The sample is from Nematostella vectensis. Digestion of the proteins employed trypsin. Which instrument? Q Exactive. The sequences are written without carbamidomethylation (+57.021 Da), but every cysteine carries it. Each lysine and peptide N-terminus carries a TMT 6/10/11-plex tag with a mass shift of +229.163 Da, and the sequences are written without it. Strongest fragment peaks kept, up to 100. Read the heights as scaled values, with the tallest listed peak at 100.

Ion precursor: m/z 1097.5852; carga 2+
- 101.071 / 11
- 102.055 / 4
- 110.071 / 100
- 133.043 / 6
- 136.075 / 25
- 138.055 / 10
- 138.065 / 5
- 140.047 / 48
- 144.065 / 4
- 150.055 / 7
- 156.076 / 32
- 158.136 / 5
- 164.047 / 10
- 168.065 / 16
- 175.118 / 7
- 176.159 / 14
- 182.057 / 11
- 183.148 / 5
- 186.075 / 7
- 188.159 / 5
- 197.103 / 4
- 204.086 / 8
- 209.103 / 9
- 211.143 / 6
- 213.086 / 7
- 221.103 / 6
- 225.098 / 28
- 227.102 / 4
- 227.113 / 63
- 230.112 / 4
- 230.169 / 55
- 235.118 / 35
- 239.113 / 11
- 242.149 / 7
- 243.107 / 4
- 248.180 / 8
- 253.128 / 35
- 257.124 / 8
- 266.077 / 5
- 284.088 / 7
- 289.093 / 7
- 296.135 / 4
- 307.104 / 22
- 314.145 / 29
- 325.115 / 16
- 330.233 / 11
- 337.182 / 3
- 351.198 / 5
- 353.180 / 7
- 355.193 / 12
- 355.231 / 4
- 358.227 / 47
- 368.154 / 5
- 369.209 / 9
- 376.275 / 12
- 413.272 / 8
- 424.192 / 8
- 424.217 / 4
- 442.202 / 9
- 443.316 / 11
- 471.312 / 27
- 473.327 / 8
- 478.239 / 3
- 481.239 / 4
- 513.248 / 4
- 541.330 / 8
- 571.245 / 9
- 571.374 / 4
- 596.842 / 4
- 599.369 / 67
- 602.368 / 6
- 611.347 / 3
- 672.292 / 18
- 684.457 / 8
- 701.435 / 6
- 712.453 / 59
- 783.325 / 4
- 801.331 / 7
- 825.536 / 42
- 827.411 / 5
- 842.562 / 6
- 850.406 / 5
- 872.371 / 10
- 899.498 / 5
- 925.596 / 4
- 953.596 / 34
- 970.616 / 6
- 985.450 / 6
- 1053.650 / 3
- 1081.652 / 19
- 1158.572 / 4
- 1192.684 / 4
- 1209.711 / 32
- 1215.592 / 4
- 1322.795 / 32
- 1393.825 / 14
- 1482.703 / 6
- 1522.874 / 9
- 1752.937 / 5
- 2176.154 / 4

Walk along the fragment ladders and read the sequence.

In neutral form, the 2+ precursor at m/z 1097.5852 has a mass of 2193.156 Da.

y ladder, read from the C-terminal end, beginning with water plus a proton (19.018):
y2 227.113: +208.095 = a gap that fits A + H (order open)
y3 314.145: +87.032 = S
y4 442.202: +128.057 = Q
y5 571.245: +129.043 = E
y6 672.292: +101.047 = T
y7 801.331: +129.039 = E
y8 872.371: +71.040 = A
y9 985.450: +113.079 = L/I
y? 1482.703: +497.253 = unidentified residues
From: last y ion; to: whole peptide (MH+); difference: 711.46 = unidentified residues

b ladder (N-terminus first), start = proton (1.007):
b1 358.227: +357.220 = Q with the terminal +229.16
b2 471.312: +113.085 = L/I
b3 599.369: +128.057 = Q
b4 712.453: +113.084 = L/I
b5 825.536: +113.083 = L/I
b6 953.596: +128.060 = Q
b7 1081.652: +128.056 = Q
b8 1209.711: +128.059 = Q
b9 1322.795: +113.084 = L/I
b10 1393.825: +71.030 = A
b11 1522.874: +129.049 = E

Putting the steps together: QLQLLQQQLAETEQS{208.095}. This is not a full sequence. Leu and Ile weigh the same, so both are written L.

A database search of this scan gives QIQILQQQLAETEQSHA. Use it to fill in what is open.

208.095: HA, 208.096 by calculation
Total: 2193.159 Da calculated, 2193.156 Da from the precursor.

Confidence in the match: 99%
Ions assigned: 227.113 [y2+], 314.145 [y3+], 442.202 [y4+], 571.245 [y5+], 672.292 [y6+], 801.331 [y7+], 872.371 [y8+], 985.450 [y9+], 1482.703 [y13+], 358.227 [b1+], 471.312 [b2+], 599.369 [b3+], 712.453 [b4+], 825.536 [b5+], 953.596 [b6+], 1081.652 [b7+], 1209.711 [b8+], 1322.795 [b9+], 1393.825 [b10+], 1522.874 [b11+], 209.103 [y2-H2O+], 296.135 [y3-H2O+], 424.192 [y4-H2O+], 783.325 [y7-H2O+], 1192.684 [b8-NH3+], 330.233 [a1+], 443.316 [a2+], 571.374 [a3+], 684.457 [a4+], 925.596 [a6+], 197.103 [internal SH-CO], 225.098 [internal SH], 242.149 [internal IQ], 257.124 [internal QQ], 355.231 [internal IQI], 101.071 [Imm-Q], 102.055 [Imm-E], 110.071 [Imm-H], 230.169 [whole tag]